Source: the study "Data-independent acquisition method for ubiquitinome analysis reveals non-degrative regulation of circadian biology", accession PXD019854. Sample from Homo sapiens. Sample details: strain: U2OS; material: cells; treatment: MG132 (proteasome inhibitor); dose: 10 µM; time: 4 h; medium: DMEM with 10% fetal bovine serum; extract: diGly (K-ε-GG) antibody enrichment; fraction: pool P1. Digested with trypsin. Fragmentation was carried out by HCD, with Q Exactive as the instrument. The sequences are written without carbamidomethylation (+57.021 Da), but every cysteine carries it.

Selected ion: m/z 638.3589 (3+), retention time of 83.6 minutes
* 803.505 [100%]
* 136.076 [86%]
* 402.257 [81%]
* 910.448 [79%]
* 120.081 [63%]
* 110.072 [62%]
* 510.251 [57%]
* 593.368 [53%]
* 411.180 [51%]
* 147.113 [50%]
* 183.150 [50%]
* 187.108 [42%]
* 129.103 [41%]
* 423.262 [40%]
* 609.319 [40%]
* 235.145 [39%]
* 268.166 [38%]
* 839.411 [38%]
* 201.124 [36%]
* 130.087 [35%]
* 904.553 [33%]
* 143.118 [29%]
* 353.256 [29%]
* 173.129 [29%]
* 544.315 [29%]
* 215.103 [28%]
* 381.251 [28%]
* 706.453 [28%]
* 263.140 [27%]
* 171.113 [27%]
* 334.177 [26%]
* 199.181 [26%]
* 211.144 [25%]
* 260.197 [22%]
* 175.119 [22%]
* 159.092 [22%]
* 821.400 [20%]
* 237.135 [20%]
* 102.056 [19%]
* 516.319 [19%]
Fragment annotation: 147.11 -> y(1); 260.20 -> y(2); 423.26 -> y(3); 593.37 -> y(5); 706.45 -> y(6); 803.51 -> y(7); 402.26 -> y(7)^2; 904.55 -> y(8); 411.18 -> b(3); 510.25 -> b(4); 609.32 -> b(5); 839.41 -> b(7); 910.45 -> b(8); 129.10 -> y(1)-H2O; 130.09 -> y(1)-NH3; 821.40 -> b(7)-H2O; 143.12 -> int. AV-CO; 171.11 -> int. AV; 173.13 -> int. VT-CO; 183.15 -> int. PL-CO; 201.12 -> int. VT; 211.14 -> int. PL; 237.14 -> int. HV; 268.17 -> int. PLG; 334.18 -> int. GIY; 381.25 -> int. PLGI; 544.32 -> int. PLGIY; 102.06 -> immonium E; 110.07 -> immonium H; 136.08 -> immonium Y
Possible sequences: {"CLHVVTEAVTPLGIYLK": "99%"}
PTMs: only the fixed ones
Elemental formula: C88H145N21O24S
Mass error: +3.0 ppm
Explained intensity: 80%
Organism: Homo sapiens
Observed mass: 1912.055 Da
Order not fixed by the main ion series: C1-H3, T6-E7, G13-I14